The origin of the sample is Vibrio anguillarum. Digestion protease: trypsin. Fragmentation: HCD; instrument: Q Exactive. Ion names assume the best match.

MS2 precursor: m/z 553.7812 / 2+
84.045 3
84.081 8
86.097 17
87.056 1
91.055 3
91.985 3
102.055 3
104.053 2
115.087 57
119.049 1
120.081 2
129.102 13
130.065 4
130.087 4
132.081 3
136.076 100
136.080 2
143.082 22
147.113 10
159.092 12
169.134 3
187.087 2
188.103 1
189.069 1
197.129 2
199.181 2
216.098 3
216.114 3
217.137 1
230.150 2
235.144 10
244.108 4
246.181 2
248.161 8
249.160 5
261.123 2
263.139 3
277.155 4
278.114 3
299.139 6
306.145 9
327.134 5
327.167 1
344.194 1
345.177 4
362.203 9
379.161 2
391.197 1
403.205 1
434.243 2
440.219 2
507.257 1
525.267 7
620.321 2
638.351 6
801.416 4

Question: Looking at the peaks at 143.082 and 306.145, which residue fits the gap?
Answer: They sit 163.063 apart, and that matches tyrosine (Y) (residue mass 163.063).

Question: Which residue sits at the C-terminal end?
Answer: K (lysine).

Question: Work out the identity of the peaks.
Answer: 147.113 is y1, 248.161 is y2, 362.203 is y3, 525.267 is y4, 263.139 is y4++, 638.351 is y5, 801.416 is y6, 143.082 is b1, 306.145 is b2, 129.102 is y1-H2O, 130.087 is y1-NH3, 230.150 is y2-H2O, 344.194 is y3-H2O, 345.177 is y3-NH3, 507.257 is y4-H2O, 115.087 is a1, 188.103 is NT-CO internal, 216.098 is NT internal, 249.160 is YL-CO internal, 277.155 is YL internal, 278.114 is YN internal, 299.139 is YY-CO internal, 327.134 is YY internal, 379.161 is YNT internal, 391.197 is LYN internal, 440.219 is YYL internal, 84.081 is K-NH3 immonium, 86.097 is L/I immonium, 87.056 is N immonium, 136.076 is Y immonium

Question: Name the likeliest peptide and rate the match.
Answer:
  (carb)-VYYLYNTK: 0.90